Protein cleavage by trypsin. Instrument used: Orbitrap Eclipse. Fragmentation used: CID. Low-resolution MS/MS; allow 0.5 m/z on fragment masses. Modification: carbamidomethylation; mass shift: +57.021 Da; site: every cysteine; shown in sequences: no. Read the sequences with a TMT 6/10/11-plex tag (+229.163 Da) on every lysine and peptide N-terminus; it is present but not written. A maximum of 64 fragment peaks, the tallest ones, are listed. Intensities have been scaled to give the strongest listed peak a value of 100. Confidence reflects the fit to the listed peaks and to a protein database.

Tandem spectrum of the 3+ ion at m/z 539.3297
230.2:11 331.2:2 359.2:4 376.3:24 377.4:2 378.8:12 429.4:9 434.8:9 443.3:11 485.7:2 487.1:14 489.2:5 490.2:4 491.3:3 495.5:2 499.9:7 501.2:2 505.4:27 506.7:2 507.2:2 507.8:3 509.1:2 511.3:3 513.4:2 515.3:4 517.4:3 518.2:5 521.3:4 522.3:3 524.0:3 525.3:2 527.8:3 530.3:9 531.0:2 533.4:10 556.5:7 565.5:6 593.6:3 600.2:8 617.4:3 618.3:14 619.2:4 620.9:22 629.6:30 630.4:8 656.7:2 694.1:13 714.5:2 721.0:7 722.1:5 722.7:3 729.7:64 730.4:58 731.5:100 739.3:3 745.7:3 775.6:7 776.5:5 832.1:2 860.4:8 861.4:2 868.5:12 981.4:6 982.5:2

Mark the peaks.
a1+ 331.2
y1+ 376.3
y1+ isotope 377.4
b4++ 378.8
b5++ 443.3
b2+ 487.1
y2+ 505.4
p-H2O+++ 533.4
y7++ 565.5
y3+ 618.3
y3+ isotope 619.2
b8++ 620.9
y8++ 629.6
y4+ 731.5
y5+ 860.4
y5+ isotope 861.4

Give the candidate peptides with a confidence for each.
EQIRELLEK, confident, 99%

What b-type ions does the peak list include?
b2, b4, b5 and b8.

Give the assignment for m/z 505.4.
m/z: 505.4 | Ion: y2+ | Description: the last 2 residues (EK), charge 1+

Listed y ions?
y1, y2, y3, y4, y5, y7 and y8.